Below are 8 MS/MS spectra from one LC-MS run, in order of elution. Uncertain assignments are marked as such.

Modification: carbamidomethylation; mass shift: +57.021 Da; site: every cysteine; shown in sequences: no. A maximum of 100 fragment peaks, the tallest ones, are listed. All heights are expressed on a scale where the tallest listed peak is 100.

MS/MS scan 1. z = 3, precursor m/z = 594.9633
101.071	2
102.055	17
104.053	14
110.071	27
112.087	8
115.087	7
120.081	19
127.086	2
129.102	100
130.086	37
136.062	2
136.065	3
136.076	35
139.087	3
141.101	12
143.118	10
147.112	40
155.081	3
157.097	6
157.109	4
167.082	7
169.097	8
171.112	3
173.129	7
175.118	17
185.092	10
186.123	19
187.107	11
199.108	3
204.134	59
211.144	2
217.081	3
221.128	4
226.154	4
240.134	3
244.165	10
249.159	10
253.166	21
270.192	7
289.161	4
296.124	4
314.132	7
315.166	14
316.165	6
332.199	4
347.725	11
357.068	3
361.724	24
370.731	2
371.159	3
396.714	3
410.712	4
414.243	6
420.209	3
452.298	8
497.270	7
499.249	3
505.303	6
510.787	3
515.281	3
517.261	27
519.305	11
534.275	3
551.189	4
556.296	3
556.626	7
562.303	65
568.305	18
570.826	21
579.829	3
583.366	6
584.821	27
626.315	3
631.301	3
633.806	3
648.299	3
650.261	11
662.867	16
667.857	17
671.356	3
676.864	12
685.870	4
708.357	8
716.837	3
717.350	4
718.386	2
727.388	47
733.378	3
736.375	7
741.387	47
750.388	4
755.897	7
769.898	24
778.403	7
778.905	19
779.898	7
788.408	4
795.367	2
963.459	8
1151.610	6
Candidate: LRLS(ph)NRPAFMPSEGK, probable, 85%; LRIS(ph)NRPAFMPSEGK, outside chance, 10%
Modifications: phosphorylation on S4; Molecular formula: C74H124N23O24PS; Monoisotopic mass: 1781.8648 Da
Marked peaks for the leading candidate: 147.112 -> y1+, 204.134 -> y2+, 420.209 -> y4+, 517.261 -> y5+, 648.299 -> y6+, 795.367 -> y7+, 963.459 -> y9+, 270.192 -> b2+, 410.712 -> b6++, 633.806 -> b10++, 129.102 -> y1-H2O+, 130.086 -> y1-NH3+, 186.123 -> y2-H2O+, 187.107 -> y2-NH3+, 315.166 -> y3-H2O+, 499.249 -> y5-H2O+, 708.357 -> y13-H3PO4++, 253.166 -> b2-NH3+, 127.086 -> b2-NH3++, 452.298 -> b4-H3PO4+, 361.724 -> b6-H3PO4++, 519.305 -> b9-H3PO4++, 584.821 -> b10-H3PO4++, 676.864 -> b12-H3PO4++, 741.387 -> b13-H3PO4++, 769.898 -> b14-H3PO4++, 562.303 -> prec-H3PO4+++, 141.101 -> internal PA-CO, 157.097 -> internal PS-CO, 167.082 -> internal PS-H2O, 169.097 -> internal PA, 185.092 -> internal PS, 217.081 -> internal SE, 296.124 -> internal PSE-H2O, 314.132 -> internal PSE, 316.165 -> internal PAF, 102.055 -> imm. E, 104.053 -> imm. M, 112.087 -> imm. R-NH3, 120.081 -> imm. F

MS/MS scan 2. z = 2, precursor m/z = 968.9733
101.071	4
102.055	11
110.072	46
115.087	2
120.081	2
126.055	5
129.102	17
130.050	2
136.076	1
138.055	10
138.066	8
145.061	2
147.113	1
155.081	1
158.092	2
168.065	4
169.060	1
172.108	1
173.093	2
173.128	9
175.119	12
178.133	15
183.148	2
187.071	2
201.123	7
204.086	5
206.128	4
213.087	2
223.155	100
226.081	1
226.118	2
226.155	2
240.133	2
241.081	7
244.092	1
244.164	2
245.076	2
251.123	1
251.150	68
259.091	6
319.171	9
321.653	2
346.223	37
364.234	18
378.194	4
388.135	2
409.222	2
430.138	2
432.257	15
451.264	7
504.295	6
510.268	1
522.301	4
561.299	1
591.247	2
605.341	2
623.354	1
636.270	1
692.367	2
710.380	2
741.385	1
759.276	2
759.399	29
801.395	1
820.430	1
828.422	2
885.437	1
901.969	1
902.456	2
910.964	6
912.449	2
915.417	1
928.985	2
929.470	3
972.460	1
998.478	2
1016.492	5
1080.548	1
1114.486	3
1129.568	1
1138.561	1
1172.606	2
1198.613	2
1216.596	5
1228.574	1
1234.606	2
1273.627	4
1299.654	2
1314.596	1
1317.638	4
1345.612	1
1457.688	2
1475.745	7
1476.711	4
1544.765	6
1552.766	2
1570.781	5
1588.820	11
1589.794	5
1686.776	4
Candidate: HIISATSLSTS(ph)PTELGSR, favoured, 80%; HIISATSLS(ph)TSPTELGSR, outside chance, 15%; HIISATSLST(ph)SPTELGSR, outside chance, 5%
Marked peaks for the leading candidate: 175.119 -> y1+, 319.171 -> y3+, 432.257 -> y4+, 561.299 -> y5+, 759.399 -> y7+, 1114.486 -> y10+, 1314.596 -> y12+, 1686.776 -> y16+, 251.150 -> b2+, 364.234 -> b3+, 451.264 -> b4+, 522.301 -> b5+, 623.354 -> b6+, 710.380 -> b7+, 158.092 -> y1-NH3+, 741.385 -> y7-H2O+, 828.422 -> y8-H3PO4+, 929.470 -> y9-H3PO4+, 1016.492 -> y10-H3PO4+, 1129.568 -> y11-H3PO4+, 1216.596 -> y12-H3PO4+, 1475.745 -> y15-H3PO4+, 1588.820 -> y16-H3PO4+, 346.223 -> b3-H2O+, 504.295 -> b5-H2O+, 605.341 -> b6-H2O+, 692.367 -> b7-H2O+, 1080.548 -> b11-H3PO4+, 223.155 -> a2+, 145.061 -> internal GS, 155.081 -> internal AT-H2O, 173.093 -> internal AT, 173.128 -> internal IS-CO, 201.123 -> internal IS, 102.055 -> imm. E, 110.072 -> imm. H

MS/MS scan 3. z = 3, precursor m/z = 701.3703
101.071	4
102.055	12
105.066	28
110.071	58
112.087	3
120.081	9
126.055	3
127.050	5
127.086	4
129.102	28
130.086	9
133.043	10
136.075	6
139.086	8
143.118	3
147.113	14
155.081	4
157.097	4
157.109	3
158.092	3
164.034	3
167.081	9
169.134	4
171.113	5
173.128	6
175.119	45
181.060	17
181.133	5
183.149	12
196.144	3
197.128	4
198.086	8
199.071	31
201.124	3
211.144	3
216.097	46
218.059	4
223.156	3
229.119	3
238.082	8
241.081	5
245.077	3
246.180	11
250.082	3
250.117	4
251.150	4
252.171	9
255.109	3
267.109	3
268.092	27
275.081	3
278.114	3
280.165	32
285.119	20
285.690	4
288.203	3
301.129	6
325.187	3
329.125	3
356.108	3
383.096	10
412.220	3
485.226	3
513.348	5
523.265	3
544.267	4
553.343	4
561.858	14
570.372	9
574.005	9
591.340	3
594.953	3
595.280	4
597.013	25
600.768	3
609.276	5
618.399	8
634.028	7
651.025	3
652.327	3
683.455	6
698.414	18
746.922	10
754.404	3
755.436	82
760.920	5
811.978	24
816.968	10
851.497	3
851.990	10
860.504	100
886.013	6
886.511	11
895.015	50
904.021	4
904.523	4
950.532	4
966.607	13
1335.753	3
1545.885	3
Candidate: SQS(ph)PINCIRPSVLGPLKR, secure, 99%
Modifications: phosphorylation on S3; Molecular formula: C87H153N28O28PS; Monoisotopic mass: 2101.0867 Da
Marked peaks: 175.119 -> y1+, 513.348 -> y4+, 570.372 -> y5+, 285.690 -> y5++, 683.455 -> y6+, 966.607 -> y9+, 561.858 -> y10++, 618.399 -> y11++, 698.414 -> y12++, 755.436 -> y13++, 811.978 -> y14++, 860.504 -> y15++, 574.005 -> y15+++, 216.097 -> b2+, 383.096 -> b3+, 157.109 -> y1-H2O+, 158.092 -> y1-NH3+, 553.343 -> y5-NH3+, 746.922 -> y13-NH3++, 851.497 -> y15-H2O++, 851.990 -> y15-NH3++, 895.015 -> y16-H3PO4++, 198.086 -> b2-H2O+, 199.071 -> b2-NH3+, 285.119 -> b3-H3PO4+, 127.086 -> internal GP-CO, 143.118 -> internal LG-CO, 155.081 -> internal GP, 171.113 -> internal LG, 183.149 -> internal PI-CO, 211.144 -> internal PI, 275.081 -> internal NC, 325.187 -> internal PIN, 544.267 -> internal NCIR, 754.404 -> internal PINCIR, 101.071 -> imm. Q, 112.087 -> imm. R-NH3, 133.043 -> imm. C(cam)

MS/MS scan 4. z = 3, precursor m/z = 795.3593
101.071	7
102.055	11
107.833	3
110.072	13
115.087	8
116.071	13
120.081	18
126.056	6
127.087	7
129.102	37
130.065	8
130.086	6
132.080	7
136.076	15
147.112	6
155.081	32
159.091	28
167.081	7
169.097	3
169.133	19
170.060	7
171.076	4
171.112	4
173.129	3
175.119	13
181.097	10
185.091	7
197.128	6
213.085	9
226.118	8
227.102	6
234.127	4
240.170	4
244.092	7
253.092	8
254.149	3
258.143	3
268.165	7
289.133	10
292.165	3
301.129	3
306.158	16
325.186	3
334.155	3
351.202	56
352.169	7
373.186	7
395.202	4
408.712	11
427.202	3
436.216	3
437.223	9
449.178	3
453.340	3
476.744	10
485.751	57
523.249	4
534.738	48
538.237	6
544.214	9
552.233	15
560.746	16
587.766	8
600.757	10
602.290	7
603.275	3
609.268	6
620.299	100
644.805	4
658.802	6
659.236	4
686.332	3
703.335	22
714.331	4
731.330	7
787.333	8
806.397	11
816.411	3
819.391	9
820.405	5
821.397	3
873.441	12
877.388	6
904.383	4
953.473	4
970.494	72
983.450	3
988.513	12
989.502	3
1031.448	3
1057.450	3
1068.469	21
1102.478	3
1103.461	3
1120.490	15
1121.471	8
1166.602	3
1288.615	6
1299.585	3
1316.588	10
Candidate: WFKDHYQDPVPGIT(ph)PSSSSR, secure, 99%
Modifications: phosphorylation on T14; Molecular formula: C104H151N28O35P; Monoisotopic mass: 2383.0634 Da
Marked peaks: 175.119 -> y1+, 436.216 -> y4+, 523.249 -> y5+, 620.299 -> y6+, 1068.469 -> y10+, 534.738 -> y10++, 334.155 -> b2+, 714.331 -> b5+, 877.388 -> b6+, 1120.490 -> b8+, 560.746 -> b8++, 609.268 -> b9++, 1316.588 -> b10+, 658.802 -> b10++, 602.290 -> y6-H2O+, 603.275 -> y6-NH3+, 703.335 -> y7-H3PO4+, 352.169 -> y7-H3PO4++, 816.411 -> y8-H3PO4+, 408.712 -> y8-H3PO4++, 873.441 -> y9-H3PO4+, 437.223 -> y9-H3PO4++, 970.494 -> y10-H3PO4+, 485.751 -> y10-H3PO4++, 1166.602 -> y12-H3PO4+, 1102.478 -> b8-H2O+, 1103.461 -> b8-NH3+, 552.233 -> b8-NH3++, 600.757 -> b9-NH3++, 1299.585 -> b10-NH3+, 306.158 -> a2+, 1288.615 -> a10+, 127.087 -> internal PG-CO, 155.081 -> internal PG, 167.081 -> internal PS-H2O, 169.133 -> internal PV-CO, 171.112 -> internal GI, 185.091 -> internal PS, 197.128 -> internal PV, 213.085 -> internal DP, 244.092 -> internal QD, 253.092 -> internal DH, 254.149 -> internal VPG, 268.165 -> internal PGI, 301.129 -> internal HY, 351.202 -> internal PVPG, 449.178 -> internal PGIT(ph), 544.214 -> internal DHYQ, 101.071 -> imm. Q, 110.072 -> imm. H, 120.081 -> imm. F, 136.076 -> imm. Y, 159.091 -> imm. W

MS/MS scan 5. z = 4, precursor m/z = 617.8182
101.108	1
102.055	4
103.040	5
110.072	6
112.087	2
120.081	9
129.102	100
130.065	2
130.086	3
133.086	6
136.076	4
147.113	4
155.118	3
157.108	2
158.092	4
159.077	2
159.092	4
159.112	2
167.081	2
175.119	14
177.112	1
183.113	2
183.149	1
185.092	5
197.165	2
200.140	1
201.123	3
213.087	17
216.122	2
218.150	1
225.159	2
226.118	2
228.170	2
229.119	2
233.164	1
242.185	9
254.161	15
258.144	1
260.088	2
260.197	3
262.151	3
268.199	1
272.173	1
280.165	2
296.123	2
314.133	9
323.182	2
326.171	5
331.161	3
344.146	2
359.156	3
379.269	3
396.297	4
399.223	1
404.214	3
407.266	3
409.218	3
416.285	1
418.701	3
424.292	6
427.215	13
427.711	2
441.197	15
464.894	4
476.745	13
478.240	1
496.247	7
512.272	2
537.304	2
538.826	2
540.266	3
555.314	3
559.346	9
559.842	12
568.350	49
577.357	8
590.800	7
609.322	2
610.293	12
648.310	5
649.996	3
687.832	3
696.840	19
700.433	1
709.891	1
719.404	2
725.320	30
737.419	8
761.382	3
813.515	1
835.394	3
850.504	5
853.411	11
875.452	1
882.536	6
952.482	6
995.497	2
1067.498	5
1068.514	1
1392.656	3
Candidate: KLS(ph)LPTDLKPDLDVKDNSFSR, probable, 85%; KLSLPT(ph)DLKPDLDVKDNSFSR, outside chance, 10%
Modifications: phosphorylation on S3; Molecular formula: C105H175N28O38P; Monoisotopic mass: 2467.2360 Da
Marked peaks for the leading candidate: 175.119 -> y1+, 262.151 -> y2+, 409.218 -> y3+, 496.247 -> y4+, 610.293 -> y5+, 725.320 -> y6+, 853.411 -> y7+, 427.215 -> y7++, 952.482 -> y8+, 476.745 -> y8++, 1067.498 -> y9+, 590.800 -> y10++, 648.310 -> y11++, 1392.656 -> y12+, 696.840 -> y12++, 464.894 -> y12+++, 242.185 -> b2+, 835.394 -> b7+, 157.108 -> y1-H2O+, 158.092 -> y1-NH3+, 478.240 -> y4-H2O+, 418.701 -> y7-NH3++, 687.832 -> y12-H2O++, 225.159 -> b2-NH3+, 424.292 -> b4-H3PO4+, 737.419 -> b7-H3PO4+, 850.504 -> b8-H3PO4+, 709.891 -> b13-H3PO4++, 101.108 -> a1+, 296.123 -> internal PTD-H2O, 314.133 -> internal PTD, 326.171 -> internal PDL, 344.146 -> internal DLD, 441.197 -> internal PDLD, 540.266 -> internal PDLDV, 555.314 -> internal PTDLK, 112.087 -> imm. R-NH3, 120.081 -> imm. F

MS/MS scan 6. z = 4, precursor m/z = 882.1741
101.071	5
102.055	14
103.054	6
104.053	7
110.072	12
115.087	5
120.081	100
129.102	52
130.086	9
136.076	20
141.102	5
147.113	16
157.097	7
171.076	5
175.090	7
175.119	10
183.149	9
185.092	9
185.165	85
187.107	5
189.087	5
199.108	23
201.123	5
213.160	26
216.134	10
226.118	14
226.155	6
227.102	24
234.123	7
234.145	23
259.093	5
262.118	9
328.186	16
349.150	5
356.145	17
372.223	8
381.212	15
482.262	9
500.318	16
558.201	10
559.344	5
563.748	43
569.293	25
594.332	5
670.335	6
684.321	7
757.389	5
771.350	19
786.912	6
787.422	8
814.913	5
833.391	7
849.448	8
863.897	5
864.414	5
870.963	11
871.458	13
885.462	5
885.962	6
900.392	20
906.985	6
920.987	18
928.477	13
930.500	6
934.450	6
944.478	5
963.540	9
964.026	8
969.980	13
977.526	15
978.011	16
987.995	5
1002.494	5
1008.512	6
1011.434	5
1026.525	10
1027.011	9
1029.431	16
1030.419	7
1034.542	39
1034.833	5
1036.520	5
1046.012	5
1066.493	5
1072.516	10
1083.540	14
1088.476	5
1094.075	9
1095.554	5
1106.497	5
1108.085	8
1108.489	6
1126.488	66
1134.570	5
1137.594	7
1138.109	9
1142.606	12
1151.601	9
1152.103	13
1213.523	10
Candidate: LVDVS(ph)PDRGSPPSRVPQALNFSPEESDSTFSK, probable, 85%; LVDVSPDRGS(ph)PPSRVPQALNFSPEESDSTFSK, outside chance, 15%
Modifications: phosphorylation on S5; Molecular formula: C149H234N41O56P; Monoisotopic mass: 3524.6461 Da
Marked peaks for the leading candidate: 147.113 -> y1+, 234.145 -> y2+, 381.212 -> y3+, 482.262 -> y4+, 569.293 -> y5+, 684.321 -> y6+, 771.350 -> y7+, 900.392 -> y8+, 1029.431 -> y9+, 1126.488 -> y10+, 563.748 -> y10++, 1213.523 -> y11+, 213.160 -> b2+, 328.186 -> b3+, 1106.497 -> b10+, 934.450 -> b17++, 969.980 -> b18++, 1026.525 -> b19++, 1083.540 -> b20++, 129.102 -> y1-H2O+, 130.086 -> y1-NH3+, 216.134 -> y2-H2O+, 1011.434 -> y9-H2O+, 1108.489 -> y10-H2O+, 1008.512 -> b10-H3PO4+, 1088.476 -> b10-H2O+, 885.462 -> b17-H3PO4++, 920.987 -> b18-H3PO4++, 977.526 -> b19-H3PO4++, 1034.542 -> b20-H3PO4++, 1108.085 -> b21-H3PO4++, 1151.601 -> b22-H3PO4++, 185.165 -> a2+, 157.097 -> internal SP-CO, 171.076 -> internal ST-H2O, 185.092 -> internal SP, 189.087 -> internal ST, 199.108 -> internal PE-CO, 226.118 -> internal PQ, 227.102 -> internal PE, 234.123 -> internal NF-CO, 259.093 -> internal EE, 262.118 -> internal NF, 349.150 -> internal NFS, 356.145 -> internal PEE, 558.201 -> internal PEESD, 101.071 -> imm. Q, 102.055 -> imm. E, 120.081 -> imm. F, 885.962 -> b17-H3PO4++ 13C, 1152.103 -> b22-H3PO4++ 13C

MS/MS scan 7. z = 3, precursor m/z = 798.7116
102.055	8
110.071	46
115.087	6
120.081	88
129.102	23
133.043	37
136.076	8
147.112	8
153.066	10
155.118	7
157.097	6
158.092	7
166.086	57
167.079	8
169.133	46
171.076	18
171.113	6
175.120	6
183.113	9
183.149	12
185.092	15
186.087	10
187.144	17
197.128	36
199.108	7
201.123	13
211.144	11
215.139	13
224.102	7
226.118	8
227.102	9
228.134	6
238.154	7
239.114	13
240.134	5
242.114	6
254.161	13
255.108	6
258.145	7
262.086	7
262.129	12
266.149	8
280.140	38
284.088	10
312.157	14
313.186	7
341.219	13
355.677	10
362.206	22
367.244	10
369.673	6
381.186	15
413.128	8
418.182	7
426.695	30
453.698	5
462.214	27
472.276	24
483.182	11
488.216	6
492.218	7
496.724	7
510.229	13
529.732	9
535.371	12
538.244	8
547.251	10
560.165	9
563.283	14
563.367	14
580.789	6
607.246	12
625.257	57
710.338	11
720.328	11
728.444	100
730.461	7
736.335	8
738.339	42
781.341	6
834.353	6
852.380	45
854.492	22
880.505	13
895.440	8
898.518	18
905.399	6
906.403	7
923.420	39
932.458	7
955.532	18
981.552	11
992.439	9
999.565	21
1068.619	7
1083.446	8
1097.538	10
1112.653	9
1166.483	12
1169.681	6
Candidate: AAHTEDINACTLTTS(ph)PRLPVF, secure, 98%
Modifications: phosphorylation on S15; Molecular formula: C100H161N28O36PS; Monoisotopic mass: 2393.1087 Da
Marked peaks: 166.086 -> y1+, 362.206 -> y3+, 728.444 -> y6+, 895.440 -> y7+, 1097.538 -> y9+, 280.140 -> b3+, 381.186 -> b4+, 510.229 -> b5+, 625.257 -> b6+, 738.339 -> b7+, 369.673 -> b7++, 852.380 -> b8+, 426.695 -> b8++, 923.420 -> b9+, 462.214 -> b9++, 1083.446 -> b10+, 898.518 -> y8-H3PO4+, 999.565 -> y9-H3PO4+, 1112.653 -> y10-H3PO4+, 262.129 -> b3-H2O+, 492.218 -> b5-H2O+, 607.246 -> b6-H2O+, 720.328 -> b7-H2O+, 418.182 -> b8-NH3++, 453.698 -> b9-NH3++, 1166.483 -> b11-H2O+, 115.087 -> a2+, 158.092 -> internal NA-CO, 169.133 -> internal PV-CO, 183.149 -> internal LP-CO, 186.087 -> internal NA, 187.144 -> internal TL-CO, 197.128 -> internal PV, 211.144 -> internal LP, 215.139 -> internal TL, 228.134 -> internal IN, 239.114 -> internal HT, 254.161 -> internal PR, 262.086 -> internal CT, 367.244 -> internal PRL, 483.182 -> internal HTED, 563.367 -> internal PRLPV, 102.055 -> imm. E, 110.071 -> imm. H, 120.081 -> imm. F, 133.043 -> imm. C(cam)

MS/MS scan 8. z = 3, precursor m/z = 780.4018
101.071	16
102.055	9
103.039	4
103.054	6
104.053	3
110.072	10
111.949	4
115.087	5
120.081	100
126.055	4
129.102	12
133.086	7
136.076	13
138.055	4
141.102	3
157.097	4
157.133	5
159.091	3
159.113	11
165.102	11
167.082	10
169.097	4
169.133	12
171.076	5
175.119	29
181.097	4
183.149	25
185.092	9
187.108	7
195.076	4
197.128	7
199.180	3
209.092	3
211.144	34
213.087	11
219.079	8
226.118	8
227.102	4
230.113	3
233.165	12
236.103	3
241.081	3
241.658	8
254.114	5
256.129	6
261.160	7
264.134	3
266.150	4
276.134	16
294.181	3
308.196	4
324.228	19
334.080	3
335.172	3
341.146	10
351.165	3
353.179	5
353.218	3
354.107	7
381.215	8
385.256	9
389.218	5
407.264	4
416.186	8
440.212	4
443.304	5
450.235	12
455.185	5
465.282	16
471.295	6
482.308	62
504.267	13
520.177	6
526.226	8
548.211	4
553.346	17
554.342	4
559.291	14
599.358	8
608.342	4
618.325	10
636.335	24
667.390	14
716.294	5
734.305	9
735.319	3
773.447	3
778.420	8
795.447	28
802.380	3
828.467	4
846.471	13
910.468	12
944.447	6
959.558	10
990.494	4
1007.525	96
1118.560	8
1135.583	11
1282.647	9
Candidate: SVS(ph)PSPVPLLFQPDQNAPPIR, probable, 90%
Modifications: phosphorylation on S3; Molecular formula: C103H164N27O33P; Monoisotopic mass: 2338.1722 Da
Marked peaks: 175.119 -> y1+, 385.256 -> y3+, 482.308 -> y4+, 241.658 -> y4++, 553.346 -> y5+, 667.390 -> y6+, 795.447 -> y7+, 910.468 -> y8+, 1007.525 -> y9+, 504.267 -> y9++, 1135.583 -> y10+, 1282.647 -> y11+, 187.108 -> b2+, 354.107 -> b3+, 734.305 -> b7+, 944.447 -> b9+, 465.282 -> y4-NH3+, 778.420 -> y7-NH3+, 990.494 -> y9-NH3+, 1118.560 -> y10-NH3+, 559.291 -> y10-H2O++, 169.097 -> b2-H2O+, 256.129 -> b3-H3PO4+, 353.179 -> b4-H3PO4+, 440.212 -> b5-H3PO4+, 520.177 -> b5-H2O+, 636.335 -> b7-H3PO4+, 846.471 -> b9-H3PO4+, 959.558 -> b10-H3PO4+, 159.113 -> a2+, 157.097 -> internal PS-CO, 167.082 -> internal PS-H2O, 169.133 -> internal PV-CO, 183.149 -> internal PL-CO, 185.092 -> internal PS, 197.128 -> internal PV, 211.144 -> internal PL, 213.087 -> internal PD, 226.118 -> internal QP, 233.165 -> internal LF-CO, 261.160 -> internal LF, 266.150 -> internal APP, 276.134 -> internal FQ, 294.181 -> internal PVP, 308.196 -> internal PPI, 324.228 -> internal PLL, 341.146 -> internal QPD, 381.215 -> internal PSPV, 389.218 -> internal LFQ, 407.264 -> internal PVPL, 455.185 -> internal PDQN, 471.295 -> internal PLLF, 526.226 -> internal PDQNA, 599.358 -> internal PLLFQ, 101.071 -> imm. Q, 120.081 -> imm. F

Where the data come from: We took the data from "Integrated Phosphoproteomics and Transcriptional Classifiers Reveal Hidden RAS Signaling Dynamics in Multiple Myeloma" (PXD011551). Derived from Homo sapiens. Conditions of this sample: health: multiple myeloma; strain: AMO-1; extract: phosphopeptide enrichment (Fe3+-IMAC). Cleavage enzyme: trypsin. Fragmentation: HCD; instrument: Q Exactive Plus.